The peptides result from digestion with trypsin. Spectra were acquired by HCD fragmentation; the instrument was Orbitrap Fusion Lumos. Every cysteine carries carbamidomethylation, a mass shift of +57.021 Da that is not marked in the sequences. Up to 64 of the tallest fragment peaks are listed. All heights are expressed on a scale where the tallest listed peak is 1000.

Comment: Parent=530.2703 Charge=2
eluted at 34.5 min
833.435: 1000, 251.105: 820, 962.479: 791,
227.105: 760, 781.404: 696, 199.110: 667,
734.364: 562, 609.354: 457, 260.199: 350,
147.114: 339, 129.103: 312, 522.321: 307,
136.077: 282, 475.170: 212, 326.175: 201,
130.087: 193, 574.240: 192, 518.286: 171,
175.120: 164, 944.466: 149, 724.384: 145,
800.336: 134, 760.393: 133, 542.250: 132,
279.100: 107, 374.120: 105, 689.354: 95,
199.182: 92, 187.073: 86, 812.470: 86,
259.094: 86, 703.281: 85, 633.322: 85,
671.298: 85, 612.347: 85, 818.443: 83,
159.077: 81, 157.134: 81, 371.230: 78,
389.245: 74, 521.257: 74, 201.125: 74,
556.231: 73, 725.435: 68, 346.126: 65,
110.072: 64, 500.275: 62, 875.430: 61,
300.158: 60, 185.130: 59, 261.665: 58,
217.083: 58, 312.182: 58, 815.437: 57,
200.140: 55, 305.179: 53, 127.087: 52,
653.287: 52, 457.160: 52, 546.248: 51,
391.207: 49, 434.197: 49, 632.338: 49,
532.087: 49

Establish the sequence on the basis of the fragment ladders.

A neutral mass of 1058.526 Da follows from the precursor at m/z 530.2703 with charge 2+.

y-ion ladder, read starting at the C-terminus, from H2O plus a proton (19.018):
y1 147.114: +128.096 = K
y2 260.199: +113.085 = L/I
y3 389.245: +129.046 = E
y4 518.286: +129.041 = E
y5 633.322: +115.036 = D
y6 734.364: +101.042 = T
y7 833.435: +99.071 = V
y8 962.479: +129.044 = E
Remaining mass between the last y ion and MH+: 97.05 = P

b series from the N-terminal end, starting value H+ (1.007):
b2 227.105: +226.098 = a gap, perhaps E + P
b3 326.175: +99.070 = V
b5 542.250: +216.075 = a gap, perhaps D + T, or E + S
b6 671.298: +129.048 = E
b7 800.336: +129.038 = E
From the end of the b ladder to the whole peptide (MH+, less water): 241.19 = a gap, perhaps K + L/I

For the matched peptide, PEVTDEEIK, the calculated mass is 1058.513 Da. The ladders do not distinguish L from I.

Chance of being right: 0.99
Fragment ions: 129.103 = y1-H2O | 130.087 = y1-NH3 | 147.114 = y1 | 199.110 = a2 | 201.125 = int. VT | 217.083 = int. TD | 227.105 = b2 | 259.094 = int. EE | 260.199 = y2 | 326.175 = b3 | 346.126 = int. TDE | 371.230 = y3-H2O | 374.120 = int. DEE | 389.245 = y3 | 475.170 = int. TDEE | 500.275 = y4-H2O | 518.286 = y4 | 521.257 = precursor-H2O(2+) | 542.250 = b5 | 633.322 = y5 | 653.287 = b6-H2O | 671.298 = b6 | 734.364 = y6 | 800.336 = b7 | 833.435 = y7 | 944.466 = y8-H2O | 962.479 = y8